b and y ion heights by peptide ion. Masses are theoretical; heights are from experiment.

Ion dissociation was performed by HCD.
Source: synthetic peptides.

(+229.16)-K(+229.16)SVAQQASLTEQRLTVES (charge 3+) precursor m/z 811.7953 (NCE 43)
106.050(9) y1
294.218(16) b1^2+
337.734(61) b2^2+
387.268(81) b3^2+
422.786(70) b4^2+
486.816(100) b5^2+
550.845(98) b6^2+
586.364(37) b7^2+
587.428(38) b1
629.880(34) b8^2+
674.460(25) b2
686.422(8) b9^2+
704.394(6) y6
736.945(3) b10^2+
773.529(21) b3
832.452(34) y7
844.566(23) b4
943.547(8) b13^2+
961.495(11) y8
972.624(19) b5
1062.543(20) y9
1100.683(7) b6
1175.627(18) y10
1262.659(25) y11
1333.696(15) y12
1461.754(5) y13
1589.813(4) y14

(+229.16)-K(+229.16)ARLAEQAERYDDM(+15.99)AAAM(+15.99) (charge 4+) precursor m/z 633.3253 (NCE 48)
166.053(100) y1
237.090(30) y2
294.218(3) b1^2+
329.736(1) b2^2+
376.582(1) b6^3+
407.787(9) b3^2+
419.268(5) b7^3+
442.947(4) b8^3+
485.961(6) b9^3+
537.995(10) b10^3+
564.369(13) b6^2+
587.428(4) b1
628.398(13) b7^2+
630.691(30) b12^3+
663.917(6) b8^2+
669.034(59) b13^3+
728.438(17) b9^2+
945.534(2) b12^2+
1003.047(3) b13^2+

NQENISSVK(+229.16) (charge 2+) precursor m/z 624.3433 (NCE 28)
243.109(31) b2
372.151(18) b3
376.276(33) y1
475.344(14) y2
486.194(20) b4
562.376(25) y3
599.278(27) b5
649.408(100) y4
686.310(3) b6
762.492(19) y5
876.535(23) y6
1005.578(20) y7

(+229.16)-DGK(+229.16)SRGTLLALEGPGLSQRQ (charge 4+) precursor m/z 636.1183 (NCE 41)
147.076(6) y1
303.178(7) y2
334.875(1) b5^3+
345.197(9) b1
387.564(4) b7^3+
393.217(23) y7^2+
421.728(2) y8^2+
425.259(11) b8^3+
431.236(12) y3
462.954(36) b9^3+
486.633(53) b10^3+
501.808(6) b5^2+
518.268(67) y4
524.328(19) b11^3+
567.342(16) b12^3+
580.843(5) b7^2+
586.349(18) b13^3+
631.352(23) y5
637.385(40) b8^2+
637.707(2) b15^3+
688.374(75) y6
693.927(85) b9^2+
729.446(100) b10^2+
785.426(38) y7
785.988(26) b11^2+
842.448(51) y8
850.509(17) b12^2+
879.020(15) b13^2+
956.057(3) b15^2+
971.490(19) y9
1002.610(2) b5
1084.575(3) y10
1155.612(2) y11
1273.763(3) b8

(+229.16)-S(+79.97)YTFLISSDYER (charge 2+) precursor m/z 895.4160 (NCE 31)
175.119(71) y1
304.162(7) y2
397.169(22) b1
467.225(100) y3
582.252(2) y4
661.280(1) b3
669.284(8) y5
756.316(26) y6
808.348(8) b4
869.400(19) y7
921.432(12) b5
982.484(15) y8
1034.516(5) b6
1129.552(15) y9
1230.600(13) y10
1323.607(4) b9
1393.663(17) y11

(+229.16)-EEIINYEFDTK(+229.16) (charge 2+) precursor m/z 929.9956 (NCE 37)
359.213(31) b1
376.276(22) y1
477.323(75) y2
488.255(100) b2
592.350(14) y3
601.339(62) b3
714.424(33) b4
739.419(18) y4
828.466(31) b5
868.461(12) y5
991.530(11) b6
1031.525(12) y6
1120.572(12) b7
1145.568(15) y7
1258.652(10) y8
1267.641(4) b8
1371.736(4) y9
1382.668(11) b9
1483.715(2) b10
1500.778(4) y10

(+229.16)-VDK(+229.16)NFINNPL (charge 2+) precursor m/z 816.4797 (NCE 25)
229.155(15) y2
329.239(3) b1
343.198(4) y3
444.266(9) b2
457.241(2) y4
531.821(6) b5^2+
588.363(11) b6^2+
645.385(18) b7^2+
702.406(100) b8^2+
750.932(12) b9^2+
915.566(2) b4
1062.635(2) b5
1175.719(6) b6
1188.694(4) y8
1289.762(5) b7
1303.721(2) y9
1403.805(5) b8

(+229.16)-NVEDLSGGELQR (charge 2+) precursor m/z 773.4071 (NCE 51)
175.119(73) y1
303.178(10) y2
344.213(100) b1
416.262(13) y3
443.282(28) b2
545.304(1) y4
572.324(19) b3
602.326(2) y5
659.347(3) y6
687.351(66) b4
746.379(3) y7
800.435(6) b5
859.463(7) y8
887.467(3) b6
944.489(2) b7
1001.510(2) b8

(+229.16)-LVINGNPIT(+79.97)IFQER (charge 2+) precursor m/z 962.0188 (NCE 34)
175.119(25) y1
304.162(5) y2
343.254(77) b1
432.220(7) y3
442.323(100) b2
555.407(42) b3
579.289(23) y4
669.450(20) b4
692.373(27) y5
726.471(10) b5
840.514(53) b6
937.567(4) b7
1050.651(11) b8
1083.523(5) y8
1580.783(4) y13

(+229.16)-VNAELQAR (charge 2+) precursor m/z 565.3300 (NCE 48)
175.119(83) y1
246.156(16) y2
329.239(37) b1
374.215(9) y3
443.282(50) b2
487.299(35) y4
514.319(55) b3
643.361(100) b4
687.378(7) y6
756.445(15) b5
801.421(13) y7
884.504(2) b6

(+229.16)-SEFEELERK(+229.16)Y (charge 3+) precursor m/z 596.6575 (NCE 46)
182.081(3) y1
317.202(23) b1
348.224(11) y3^2+
446.245(100) b2
469.287(12) y5^2+
533.808(9) y6^2+
539.339(53) y2
593.313(75) b3
625.317(4) b8^2+
671.864(9) y8^2+
722.356(87) b4
736.385(6) y9^2+
851.398(73) b5
937.567(4) y5
964.482(12) b6
1066.609(3) y6
1093.525(13) b7
1195.652(3) y7
1249.626(4) b8

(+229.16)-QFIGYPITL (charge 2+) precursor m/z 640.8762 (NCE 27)
132.102(3) y1
233.150(50) y2
358.229(1) b1
443.286(25) y4
505.297(3) b2
606.350(1) y5
618.381(7) b3
675.403(25) b4
838.466(100) b5
935.519(2) b6
1048.603(34) b7

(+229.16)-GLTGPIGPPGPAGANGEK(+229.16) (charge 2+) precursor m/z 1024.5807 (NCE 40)
287.192(33) b1
376.276(63) y1
400.276(52) b2
501.323(53) b3
505.318(6) y2
558.345(100) b4
562.340(37) y3
563.806(15) y10^2+
612.333(42) y11^2+
640.843(7) y12^2+
655.398(25) b5
676.383(33) y4
747.420(12) y5
768.482(57) b6
804.441(35) y6
825.503(75) b7
875.478(10) y7
972.531(35) y8
1029.553(31) y9
1126.605(59) y10
1223.658(42) y11
1280.680(43) y12